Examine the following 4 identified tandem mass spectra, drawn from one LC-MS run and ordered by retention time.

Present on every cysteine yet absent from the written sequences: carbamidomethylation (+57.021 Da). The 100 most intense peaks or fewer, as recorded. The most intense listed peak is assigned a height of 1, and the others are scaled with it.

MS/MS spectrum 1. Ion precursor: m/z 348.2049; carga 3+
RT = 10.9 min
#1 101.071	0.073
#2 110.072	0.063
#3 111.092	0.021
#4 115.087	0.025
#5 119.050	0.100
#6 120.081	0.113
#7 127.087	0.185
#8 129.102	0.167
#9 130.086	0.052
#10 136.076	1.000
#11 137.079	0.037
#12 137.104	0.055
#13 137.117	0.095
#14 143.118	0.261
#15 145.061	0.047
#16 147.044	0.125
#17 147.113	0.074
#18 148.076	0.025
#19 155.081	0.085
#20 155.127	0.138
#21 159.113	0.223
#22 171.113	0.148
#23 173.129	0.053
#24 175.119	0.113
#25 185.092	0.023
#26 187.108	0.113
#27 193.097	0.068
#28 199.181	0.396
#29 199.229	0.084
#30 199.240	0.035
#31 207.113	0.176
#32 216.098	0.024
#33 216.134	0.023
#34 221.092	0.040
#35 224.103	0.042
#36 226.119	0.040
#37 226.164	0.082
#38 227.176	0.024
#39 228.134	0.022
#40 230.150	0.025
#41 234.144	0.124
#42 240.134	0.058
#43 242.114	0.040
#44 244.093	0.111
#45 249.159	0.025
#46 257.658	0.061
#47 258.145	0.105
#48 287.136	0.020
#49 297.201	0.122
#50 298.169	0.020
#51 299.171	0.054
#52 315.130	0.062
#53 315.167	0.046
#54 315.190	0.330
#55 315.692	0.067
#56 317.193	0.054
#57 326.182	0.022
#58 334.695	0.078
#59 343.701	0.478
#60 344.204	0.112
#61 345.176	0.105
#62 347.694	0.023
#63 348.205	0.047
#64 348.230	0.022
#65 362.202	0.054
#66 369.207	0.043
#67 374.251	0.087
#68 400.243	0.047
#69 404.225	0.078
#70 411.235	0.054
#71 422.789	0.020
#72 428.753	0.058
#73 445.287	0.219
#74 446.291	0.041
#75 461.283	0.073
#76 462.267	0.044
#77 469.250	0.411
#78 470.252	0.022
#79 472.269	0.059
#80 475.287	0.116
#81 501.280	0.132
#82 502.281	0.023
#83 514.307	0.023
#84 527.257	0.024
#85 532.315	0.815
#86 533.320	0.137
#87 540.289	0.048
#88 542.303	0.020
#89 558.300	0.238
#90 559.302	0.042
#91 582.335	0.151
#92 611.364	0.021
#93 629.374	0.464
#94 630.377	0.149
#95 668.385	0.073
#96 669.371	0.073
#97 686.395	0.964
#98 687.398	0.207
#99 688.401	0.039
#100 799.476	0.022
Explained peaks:
147.113 → y1 +K
374.251 → y3 +AR
445.287 → y4 +A
532.315 → y5 +S
629.374 → y6 +P
315.190 → y6++
686.395 → y7 +G
343.701 → y7++
799.476 → y8 +I
400.243 → y8++
428.753 → y9++ +G
472.269 → y10++ +S
187.108 → b2 +VS
129.102 → y1-H2O
130.086 → y1-NH3
514.307 → y5-H2O
257.658 → y5-H2O++
611.364 → y6-H2O
668.385 → y7-H2O
669.371 → y7-NH3
334.695 → y7-H2O++
226.119 → b3-H2O
159.113 → a2
216.134 → a3
348.205 → precursor+++
127.087 → internal GP-CO
143.118 → internal GI-CO
145.061 → internal SG
155.081 → internal GP
171.113 → internal GI
185.092 → internal PS
224.103 → internal GPS-H2O
228.134 → internal GIG
240.134 → internal SGI-H2O
242.114 → internal GPS
258.145 → internal SGI
315.167 → internal SGIG
315.692 → y6++ 13C
344.204 → y7++ 13C
446.291 → y4 13C
533.320 → y5 13C
630.377 → y6 13C
687.398 → y7 13C
688.401 → y7 13C2
Matches:
#1 VSGIGPSAARK (confidence 99%)
Order not shown by the fragments: A9-R10

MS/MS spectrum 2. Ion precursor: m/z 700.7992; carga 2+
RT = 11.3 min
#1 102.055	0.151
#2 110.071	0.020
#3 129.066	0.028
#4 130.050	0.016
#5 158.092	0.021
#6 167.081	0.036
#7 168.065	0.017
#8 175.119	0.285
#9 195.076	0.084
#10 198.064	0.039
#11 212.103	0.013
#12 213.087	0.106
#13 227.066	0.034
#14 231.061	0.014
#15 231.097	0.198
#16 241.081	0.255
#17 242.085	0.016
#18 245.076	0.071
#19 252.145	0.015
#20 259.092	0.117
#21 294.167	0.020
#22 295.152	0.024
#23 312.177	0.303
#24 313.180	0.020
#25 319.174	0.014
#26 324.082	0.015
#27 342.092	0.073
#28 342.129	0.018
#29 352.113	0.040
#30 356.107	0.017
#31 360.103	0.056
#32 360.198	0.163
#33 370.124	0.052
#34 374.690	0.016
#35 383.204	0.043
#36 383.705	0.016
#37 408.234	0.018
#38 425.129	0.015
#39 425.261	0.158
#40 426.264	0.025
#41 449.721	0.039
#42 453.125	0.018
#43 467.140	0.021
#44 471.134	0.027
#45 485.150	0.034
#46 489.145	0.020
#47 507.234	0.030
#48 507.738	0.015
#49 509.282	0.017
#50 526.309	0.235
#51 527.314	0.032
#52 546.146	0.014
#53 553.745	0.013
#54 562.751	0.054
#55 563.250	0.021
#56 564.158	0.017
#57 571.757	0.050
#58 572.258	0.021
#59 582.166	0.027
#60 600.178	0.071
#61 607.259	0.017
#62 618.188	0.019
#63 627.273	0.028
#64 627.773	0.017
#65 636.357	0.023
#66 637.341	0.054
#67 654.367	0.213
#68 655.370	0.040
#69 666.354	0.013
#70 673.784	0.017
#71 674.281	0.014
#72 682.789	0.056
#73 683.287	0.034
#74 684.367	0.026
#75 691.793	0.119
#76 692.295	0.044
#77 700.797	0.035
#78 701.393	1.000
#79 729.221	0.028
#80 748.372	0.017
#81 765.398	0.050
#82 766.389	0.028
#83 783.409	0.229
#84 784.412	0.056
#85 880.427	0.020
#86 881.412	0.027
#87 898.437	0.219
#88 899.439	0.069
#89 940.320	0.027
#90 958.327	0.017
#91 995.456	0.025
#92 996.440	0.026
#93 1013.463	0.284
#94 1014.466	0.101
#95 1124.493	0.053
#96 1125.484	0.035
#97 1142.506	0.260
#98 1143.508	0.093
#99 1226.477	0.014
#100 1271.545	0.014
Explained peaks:
175.119 → y1 +R
312.177 → y2 +H
425.261 → y3 +L
526.309 → y4 +T
654.367 → y5 +Q
783.409 → y6 +E
898.437 → y7 +D
449.721 → y7++
1013.463 → y8 +D
507.234 → y8++
1142.506 → y9 +E
571.757 → y9++
1271.545 → y10 +E
259.092 → b2 +EE
618.188 → b5 +EDD
1226.477 → b10
158.092 → y1-NH3
294.167 → y2-H2O
295.152 → y2-NH3
408.234 → y3-NH3
509.282 → y4-NH3
636.357 → y5-H2O
637.341 → y5-NH3
319.174 → y5-NH3++
765.398 → y6-H2O
766.389 → y6-NH3
383.204 → y6-H2O++
880.427 → y7-H2O
881.412 → y7-NH3
995.456 → y8-H2O
996.440 → y8-NH3
1124.493 → y9-H2O
562.751 → y9-H2O++
627.273 → y10-H2O++
241.081 → b2-H2O
370.124 → b3-H2O
485.150 → b4-H2O
600.178 → b5-H2O
729.221 → b6-H2O
958.327 → b8-H2O
102.055 → a1
231.097 → a2
691.793 → precursor-H2O++
700.797 → precursor++
227.066 → internal ED-H2O
231.061 → internal DD
245.076 → internal ED
342.092 → internal EDD-H2O
360.103 → internal EDD
489.145 → internal EEDD
110.071 → imm. H
242.085 → b2-H2O 13C
313.180 → y2 13C
383.705 → y6-H2O++ 13C
426.264 → y3 13C
507.738 → y8++ 13C
527.314 → y4 13C
563.250 → y9-H2O++ 13C
572.258 → y9++ 13C
627.773 → y10-H2O++ 13C
655.370 → y5 13C
692.295 → precursor-H2O++ 13C
784.412 → y6 13C
899.439 → y7 13C
1014.466 → y8 13C
1143.508 → y9 13C
Matches:
#1 EEEDDEQTLHR (confidence 99%)
Order not shown by the fragments: none

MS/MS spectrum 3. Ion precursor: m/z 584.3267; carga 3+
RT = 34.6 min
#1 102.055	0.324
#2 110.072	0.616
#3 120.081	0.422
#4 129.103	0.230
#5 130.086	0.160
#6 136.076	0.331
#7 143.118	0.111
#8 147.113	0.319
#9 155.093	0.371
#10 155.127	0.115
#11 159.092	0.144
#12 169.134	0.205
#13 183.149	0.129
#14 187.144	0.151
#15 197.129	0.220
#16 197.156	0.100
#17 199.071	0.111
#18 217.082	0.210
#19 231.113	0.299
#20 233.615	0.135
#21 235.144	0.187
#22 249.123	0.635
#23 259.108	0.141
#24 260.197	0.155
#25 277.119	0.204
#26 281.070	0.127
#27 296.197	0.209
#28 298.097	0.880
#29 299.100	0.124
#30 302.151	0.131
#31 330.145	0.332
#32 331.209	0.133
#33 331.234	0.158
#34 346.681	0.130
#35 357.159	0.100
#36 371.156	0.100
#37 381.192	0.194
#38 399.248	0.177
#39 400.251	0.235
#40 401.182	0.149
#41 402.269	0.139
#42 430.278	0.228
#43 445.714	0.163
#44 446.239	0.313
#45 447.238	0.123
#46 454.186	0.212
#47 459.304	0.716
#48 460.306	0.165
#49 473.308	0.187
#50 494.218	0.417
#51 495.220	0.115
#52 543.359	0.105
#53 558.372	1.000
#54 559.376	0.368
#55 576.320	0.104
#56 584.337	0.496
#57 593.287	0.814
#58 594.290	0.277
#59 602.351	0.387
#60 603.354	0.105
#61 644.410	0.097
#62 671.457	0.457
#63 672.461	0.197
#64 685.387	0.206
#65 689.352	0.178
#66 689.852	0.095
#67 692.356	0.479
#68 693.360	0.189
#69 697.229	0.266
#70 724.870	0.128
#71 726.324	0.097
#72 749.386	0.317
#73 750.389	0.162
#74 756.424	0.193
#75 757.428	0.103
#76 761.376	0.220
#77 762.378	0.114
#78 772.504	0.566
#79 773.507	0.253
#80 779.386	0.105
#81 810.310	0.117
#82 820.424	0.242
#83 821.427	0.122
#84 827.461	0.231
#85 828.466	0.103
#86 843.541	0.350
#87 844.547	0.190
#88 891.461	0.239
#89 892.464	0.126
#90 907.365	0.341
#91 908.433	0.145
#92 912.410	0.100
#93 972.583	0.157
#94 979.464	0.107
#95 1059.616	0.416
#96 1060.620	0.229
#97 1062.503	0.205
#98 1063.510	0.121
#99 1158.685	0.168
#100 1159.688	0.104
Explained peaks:
147.113 → y1 +K
459.304 → y4 +GVR
558.372 → y5 +V
671.457 → y6 +I
772.504 → y7 +T
843.541 → y8 +A
972.583 → y9 +E
1059.616 → y10 +S
1158.685 → y11 +V
298.097 → b2 +HC
494.218 → b4 +PV
593.287 → b5 +V
692.356 → b6 +V
346.681 → b6++
779.386 → b7 +S
908.433 → b8 +E
979.464 → b9 +A
129.103 → y1-H2O
130.086 → y1-NH3
761.376 → b7-H2O
381.192 → b7-H2O++
445.714 → b8-H2O++
1062.503 → b10-H2O
169.134 → internal PV-CO
197.129 → internal PV
199.071 → internal SE-H2O
217.082 → internal SE
296.197 → internal PVV
357.159 → internal CPV
102.055 → imm. E
110.072 → imm. H
299.100 → b2 13C
460.306 → y4 13C
495.220 → b4 13C
559.376 → y5 13C
594.290 → b5 13C
672.461 → y6 13C
693.360 → b6 13C
762.378 → b7-H2O 13C
773.507 → y7 13C
844.547 → y8 13C
1060.620 → y10 13C
1063.510 → b10-H2O 13C
1159.688 → y11 13C
Matches:
#1 HCPVVVSEATIVGVRK (confidence 99%)
Order not shown by the fragments: H1-C2, P3-V4, G13-R15

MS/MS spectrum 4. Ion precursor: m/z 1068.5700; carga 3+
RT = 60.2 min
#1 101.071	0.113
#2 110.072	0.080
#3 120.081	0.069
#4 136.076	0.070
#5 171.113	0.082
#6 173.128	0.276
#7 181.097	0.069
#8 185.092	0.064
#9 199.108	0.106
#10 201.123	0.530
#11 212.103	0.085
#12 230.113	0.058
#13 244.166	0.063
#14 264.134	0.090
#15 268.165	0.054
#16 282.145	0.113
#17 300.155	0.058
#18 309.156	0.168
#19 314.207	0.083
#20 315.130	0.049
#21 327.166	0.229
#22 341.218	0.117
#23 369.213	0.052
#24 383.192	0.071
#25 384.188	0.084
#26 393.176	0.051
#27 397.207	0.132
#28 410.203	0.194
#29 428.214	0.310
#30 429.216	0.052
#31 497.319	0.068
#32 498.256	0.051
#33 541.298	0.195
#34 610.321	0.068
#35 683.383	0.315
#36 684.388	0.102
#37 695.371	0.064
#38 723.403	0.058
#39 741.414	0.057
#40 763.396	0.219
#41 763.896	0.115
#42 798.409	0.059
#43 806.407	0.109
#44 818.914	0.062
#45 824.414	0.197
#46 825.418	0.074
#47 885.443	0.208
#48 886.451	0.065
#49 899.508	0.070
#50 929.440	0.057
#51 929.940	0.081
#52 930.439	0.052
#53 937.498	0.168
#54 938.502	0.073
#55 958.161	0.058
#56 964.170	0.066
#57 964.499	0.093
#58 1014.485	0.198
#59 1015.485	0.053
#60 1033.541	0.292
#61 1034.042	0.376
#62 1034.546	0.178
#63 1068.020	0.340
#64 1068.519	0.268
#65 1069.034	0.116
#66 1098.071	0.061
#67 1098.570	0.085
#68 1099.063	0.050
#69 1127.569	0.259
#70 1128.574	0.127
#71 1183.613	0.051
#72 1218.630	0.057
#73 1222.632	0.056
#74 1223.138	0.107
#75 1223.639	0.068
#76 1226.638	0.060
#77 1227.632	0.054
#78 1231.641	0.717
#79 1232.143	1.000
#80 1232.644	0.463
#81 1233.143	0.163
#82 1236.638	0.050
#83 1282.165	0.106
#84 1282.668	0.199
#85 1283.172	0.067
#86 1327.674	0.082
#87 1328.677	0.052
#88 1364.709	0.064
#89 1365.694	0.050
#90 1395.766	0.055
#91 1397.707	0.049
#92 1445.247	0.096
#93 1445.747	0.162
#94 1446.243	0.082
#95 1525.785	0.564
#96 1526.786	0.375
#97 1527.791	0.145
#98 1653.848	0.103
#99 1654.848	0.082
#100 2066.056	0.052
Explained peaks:
244.166 → y2 +PK
341.218 → y3 +P
171.113 → y3++
497.319 → y4 +R
683.383 → y6 +GE
798.409 → y7 +D
885.443 → y8 +S
1014.485 → y9 +E
1127.569 → y10 +L
1226.638 → y11 +V
1327.674 → y12 +T
1525.785 → y14 +PT
763.396 → y14++
1653.848 → y15 +Q
1033.541 → y19++
1098.071 → y20++ +E
1231.641 → y23++ +PGL
1282.165 → y24++ +T
1445.247 → y27++ +PTQ
1034.546 → y29+++ +VI
201.123 → b2 +TV
314.207 → b3 +I
741.414 → b7
818.914 → y15-NH3++
1222.632 → y23-H2O++
1223.138 → y23-NH3++
723.403 → b7-H2O
173.128 → a2
181.097 → internal PT-H2O
199.108 → internal PT
212.103 → internal TQ-H2O
230.113 → internal TQ
268.165 → internal PGL
282.145 → internal GLE-H2O
300.155 → internal GLE
309.156 → internal PTQ-H2O
327.166 → internal PTQ
369.213 → internal TPGL
384.188 → internal QTPG
397.207 → internal PGLE
428.214 → internal PTQT
541.298 → internal PTTLQ
101.071 → imm. Q
429.216 → internal PTQT 13C
684.388 → y6 13C
763.896 → y14++ 13C
886.451 → y8 13C
1015.485 → y9 13C
1034.042 → y19++ 13C
1098.570 → y20++ 13C
1099.063 → y20++ 13C2
1128.574 → y10 13C
1223.639 → y23-NH3++ 13C
1227.632 → y11 13C
1232.143 → y23++ 13C
1232.644 → y23++ 13C2
1233.143 → y23++ 13C3
1282.668 → y24++ 13C
1283.172 → y24++ 13C2
1328.677 → y12 13C
1445.747 → y27++ 13C
1446.243 → y27++ 13C2
1526.786 → y14 13C
1527.791 → y14 13C2
1654.848 → y15 13C
Matches:
#1 TVIPTQTPGLEPTTLQPTTVLESDGERPPK at M+1 (confidence 90%)
Order not shown by the fragments: P4-Q6, P8-L10, P12-L15, P17-T18, G25-E26, P29-K30

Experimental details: Taxonomy: Homo sapiens. Recorded for this sample: strain: HEK293; material: cells; extract: total proteome; method: SILAC labelling; fraction: 04. Digestion protease: trypsin. Fragmentation mode: HCD.